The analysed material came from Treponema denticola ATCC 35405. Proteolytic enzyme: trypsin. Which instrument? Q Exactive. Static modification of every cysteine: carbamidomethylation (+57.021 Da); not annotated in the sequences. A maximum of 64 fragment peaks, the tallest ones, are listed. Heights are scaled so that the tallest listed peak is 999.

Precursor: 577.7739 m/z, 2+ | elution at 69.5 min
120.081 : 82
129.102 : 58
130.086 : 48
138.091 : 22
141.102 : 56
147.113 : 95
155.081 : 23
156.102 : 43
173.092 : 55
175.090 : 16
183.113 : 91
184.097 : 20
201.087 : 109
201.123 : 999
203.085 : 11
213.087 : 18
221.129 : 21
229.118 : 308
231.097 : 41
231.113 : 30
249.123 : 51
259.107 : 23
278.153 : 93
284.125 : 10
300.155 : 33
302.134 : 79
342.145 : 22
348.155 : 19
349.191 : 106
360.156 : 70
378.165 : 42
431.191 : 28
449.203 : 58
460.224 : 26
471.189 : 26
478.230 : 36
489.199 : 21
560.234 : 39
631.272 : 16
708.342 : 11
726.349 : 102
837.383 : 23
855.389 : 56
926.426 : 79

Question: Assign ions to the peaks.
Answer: [(120.081, "immonium F"), (129.102, "y(1)-18"), (130.086, "y(1)-17"), (147.113, "y(1)"), (173.092, "internal-AE-28"), (175.090, "internal-AM-28"), (201.087, "internal-AE"), (201.123, "a(2)"), (203.085, "internal-AM"), (213.087, "internal-TE-18"), (221.129, "internal-FT-28"), (229.118, "b(2)"), (231.097, "internal-TE"), (231.113, "internal-FT-18"), (249.123, "internal-FT"), (278.153, "y(2)"), (284.125, "internal-TEA-18"), (300.155, "b(3)"), (302.134, "internal-TEA"), (348.155, "internal-AEF"), (349.191, "y(3)"), (360.156, "internal-EFT-18"), (378.165, "internal-EFT"), (449.203, "internal-AEFT"), (460.224, "y(4)-18"), (478.230, "y(4)"), (708.342, "y(6)-18"), (726.349, "y(6)"), (837.383, "y(7)-18"), (855.389, "y(7)"), (926.426, "y(8)")]

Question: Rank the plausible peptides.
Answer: DLAEFTEAMK
Certainty: 99%
Lower-ranked matches: none found